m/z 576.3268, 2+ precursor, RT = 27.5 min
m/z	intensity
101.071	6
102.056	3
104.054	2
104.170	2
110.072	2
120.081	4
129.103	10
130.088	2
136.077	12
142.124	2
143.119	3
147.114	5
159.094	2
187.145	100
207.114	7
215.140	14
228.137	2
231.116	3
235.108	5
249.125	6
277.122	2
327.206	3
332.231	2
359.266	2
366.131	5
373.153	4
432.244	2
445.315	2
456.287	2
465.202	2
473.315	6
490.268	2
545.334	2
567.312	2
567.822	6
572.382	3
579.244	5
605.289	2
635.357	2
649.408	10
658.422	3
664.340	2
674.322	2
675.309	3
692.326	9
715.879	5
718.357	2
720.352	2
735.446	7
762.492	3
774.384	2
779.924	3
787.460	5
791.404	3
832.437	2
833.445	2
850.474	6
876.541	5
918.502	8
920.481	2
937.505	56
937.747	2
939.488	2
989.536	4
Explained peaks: 147.114 (y1 +K), 359.266 (y3 +LV), 473.315 (y4 +N), 572.382 (y5 +V), 735.446 (y6 +Y), 850.474 (y7 +D), 937.505 (y8 +S), 215.140 (b2 +TI), 129.103 (y1-H2O), 130.088 (y1-NH3), 456.287 (y4-NH3), 833.445 (y7-NH3), 920.481 (y8-NH3), 187.145 (a2), 567.312 (parent-H2O++), 228.137 (internal-NL), 327.206 (internal-VNL), 366.131 (internal-SDY), 465.202 (internal-SDYV), 490.268 (internal-YVNL), 136.077 (imm Y)
Proposed peptide: TISDYVNLVK
Est. probability: 90%
Precursor mass error: +13.6 ppm; Matched intensity: 62%; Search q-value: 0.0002; Source protein: Periplasmic glycine betaine/choline-binding (Lipo)protein of an ABC-type transport system (Osmoprotectant binding protein) (DEACI_1148, A0A8S0Y2B3); Precursor neutral mass: 1150.639 Da; Residues whose order the peaks leave open: T1-I2, L8-V9
Likely interfering peptide: YAMELLGVEK (2+), giving 235.108 (b2), 545.334 (y5), 658.422 (y6), 787.460 (y7), 918.502 (y8), 989.536 (y9)

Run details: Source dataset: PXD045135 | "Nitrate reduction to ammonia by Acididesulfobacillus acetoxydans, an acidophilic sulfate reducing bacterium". Source organism: Acididesulfobacillus acetoxydans. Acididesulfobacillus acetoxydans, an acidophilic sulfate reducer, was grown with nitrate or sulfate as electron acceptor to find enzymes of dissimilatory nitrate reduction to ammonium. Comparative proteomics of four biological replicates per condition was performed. Sample details: strain: DSM 29876; material: cells; medium: anoxic basal medium with glycerol and yeast extract; time: mid-exponential phase; treatment: nitrate as electron acceptor (20 mM nitrate). Peptides were generated by digestion with trypsin. Fragmentation was carried out by HCD, with Orbitrap Exploris 480 as the instrument.